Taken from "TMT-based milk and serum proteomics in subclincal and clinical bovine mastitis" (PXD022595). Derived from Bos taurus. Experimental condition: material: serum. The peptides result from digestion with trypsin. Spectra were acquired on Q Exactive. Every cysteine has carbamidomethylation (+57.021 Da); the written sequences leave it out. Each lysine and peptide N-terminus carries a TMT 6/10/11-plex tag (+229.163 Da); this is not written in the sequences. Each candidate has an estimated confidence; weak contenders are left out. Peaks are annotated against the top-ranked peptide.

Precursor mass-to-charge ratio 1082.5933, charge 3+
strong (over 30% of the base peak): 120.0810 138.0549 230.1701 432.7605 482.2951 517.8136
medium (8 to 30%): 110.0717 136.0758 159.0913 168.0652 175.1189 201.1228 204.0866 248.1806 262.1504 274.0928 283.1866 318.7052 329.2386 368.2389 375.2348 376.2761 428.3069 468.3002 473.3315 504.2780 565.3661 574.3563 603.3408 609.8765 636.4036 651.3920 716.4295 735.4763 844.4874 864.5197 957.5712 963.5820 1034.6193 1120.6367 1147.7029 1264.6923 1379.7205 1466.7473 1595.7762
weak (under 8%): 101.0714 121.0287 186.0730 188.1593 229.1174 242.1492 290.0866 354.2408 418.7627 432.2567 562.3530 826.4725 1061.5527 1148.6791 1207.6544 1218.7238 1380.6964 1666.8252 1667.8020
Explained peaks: [(175.1189, "y1"), (262.1504, "y2"), (375.2348, "y3"), (504.2780, "y4"), (603.3408, "y5"), (716.4295, "y6"), (844.4874, "y7"), (957.5712, "y8"), (1120.6367, "y9"), (1264.6923, "y11"), (329.2386, "b1"), (428.3069, "b2"), (565.3661, "b3"), (283.1866, "b3^2"), (636.4036, "b4"), (318.7052, "b4^2"), (735.4763, "b5"), (368.2389, "b5^2"), (864.5197, "b6"), (432.7605, "b6^2"), (963.5820, "b7"), (482.2951, "b7^2"), (1034.6193, "b8"), (517.8136, "b8^2"), (1147.7029, "b9"), (574.3563, "b9^2"), (609.8765, "b10^2"), (826.4725, "b14^2"), (651.3920, "b11-H2O^2"), (201.1228, "internal IS"), (229.1174, "internal VE"), (242.1492, "internal LQ"), (101.0714, "imm Q"), (110.0717, "imm H"), (120.0810, "imm F"), (136.0758, "imm Y"), (230.1701, "cleaved tag")]
Match: VVHAVEVALATFNAESNGSYLQLVEISR
Confidence: 0.90
Elemental formula: C142[13C]4H234N37[15N]O45 | Precursor mass error: +8.8 ppm | Matched intensity: 73% | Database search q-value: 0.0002 | Protein: Alpha-2-HS-glycoprotein (AHSG, P12763) | Protein positions: 160-187 | Taxon: Bos taurus